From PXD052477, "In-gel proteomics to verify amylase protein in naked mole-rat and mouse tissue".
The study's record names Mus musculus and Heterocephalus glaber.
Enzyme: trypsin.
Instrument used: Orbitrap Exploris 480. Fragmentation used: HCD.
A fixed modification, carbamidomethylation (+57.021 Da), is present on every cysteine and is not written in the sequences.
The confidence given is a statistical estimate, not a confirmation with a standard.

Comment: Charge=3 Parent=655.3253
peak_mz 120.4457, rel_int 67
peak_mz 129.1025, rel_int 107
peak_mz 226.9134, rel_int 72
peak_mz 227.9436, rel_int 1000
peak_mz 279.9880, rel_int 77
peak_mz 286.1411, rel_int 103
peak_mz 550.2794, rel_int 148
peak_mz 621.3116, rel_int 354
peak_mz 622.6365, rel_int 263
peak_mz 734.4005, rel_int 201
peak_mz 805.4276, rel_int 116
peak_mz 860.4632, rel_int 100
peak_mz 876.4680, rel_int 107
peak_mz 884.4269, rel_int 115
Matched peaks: y4 at 550.2794; y5 +A at 621.3116; y6 +I at 734.4005; y7 +A at 805.4276; y8 +A at 876.4680; y16++ at 884.4269
Likeliest peptide: VPESTKAEMDAAIASCKR (90%)
PTMs: only the fixed ones
Theoretical neutral mass: 1962.9503 Da
Error: +1.9 ppm
Matched intensity: 37%
Backbone bonds with an ion: 6 of 17
Measured neutral mass: 1962.954 Da